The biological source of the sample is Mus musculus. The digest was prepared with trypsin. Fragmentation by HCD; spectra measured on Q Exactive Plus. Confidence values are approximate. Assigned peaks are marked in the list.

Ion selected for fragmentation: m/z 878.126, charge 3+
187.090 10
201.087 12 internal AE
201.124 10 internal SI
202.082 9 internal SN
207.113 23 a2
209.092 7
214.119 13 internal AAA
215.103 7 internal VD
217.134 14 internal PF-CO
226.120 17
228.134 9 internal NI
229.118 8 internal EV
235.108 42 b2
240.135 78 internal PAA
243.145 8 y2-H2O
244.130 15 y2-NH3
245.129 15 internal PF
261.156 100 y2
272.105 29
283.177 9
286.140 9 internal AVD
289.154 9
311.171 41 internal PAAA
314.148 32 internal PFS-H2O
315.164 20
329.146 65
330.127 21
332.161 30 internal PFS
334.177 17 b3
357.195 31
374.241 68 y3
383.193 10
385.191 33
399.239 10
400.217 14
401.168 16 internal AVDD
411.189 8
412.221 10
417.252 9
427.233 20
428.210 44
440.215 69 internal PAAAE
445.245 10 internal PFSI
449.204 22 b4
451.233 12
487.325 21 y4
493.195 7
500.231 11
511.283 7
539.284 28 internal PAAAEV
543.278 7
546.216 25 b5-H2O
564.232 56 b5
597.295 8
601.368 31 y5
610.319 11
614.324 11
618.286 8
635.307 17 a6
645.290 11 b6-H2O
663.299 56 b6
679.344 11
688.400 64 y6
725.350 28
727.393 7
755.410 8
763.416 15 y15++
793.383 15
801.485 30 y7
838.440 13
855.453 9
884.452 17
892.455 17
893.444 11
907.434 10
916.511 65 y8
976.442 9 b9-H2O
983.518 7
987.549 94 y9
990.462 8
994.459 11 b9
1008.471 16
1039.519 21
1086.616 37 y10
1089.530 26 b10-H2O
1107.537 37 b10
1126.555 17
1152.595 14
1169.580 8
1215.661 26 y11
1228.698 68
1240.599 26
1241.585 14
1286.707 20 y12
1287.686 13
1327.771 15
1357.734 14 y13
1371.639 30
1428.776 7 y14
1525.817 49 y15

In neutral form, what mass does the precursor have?
(m/z − 1.00728) × 3 = 2631.356 Da.

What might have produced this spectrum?
YAVDDVPFSIPAAAEVADLSNIINK
How sure: 99%

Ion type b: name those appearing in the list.
b2, b3, b4, b5, b6, b9 and b10.

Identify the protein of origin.
Ribosome biogenesis protein WDR12 (Wdr12, Q9JJA4), residues 15 to 39.

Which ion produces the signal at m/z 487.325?
Ion: y4. m/z: 487.325. Corresponds to the last 4 residues (IINK), charge 1+.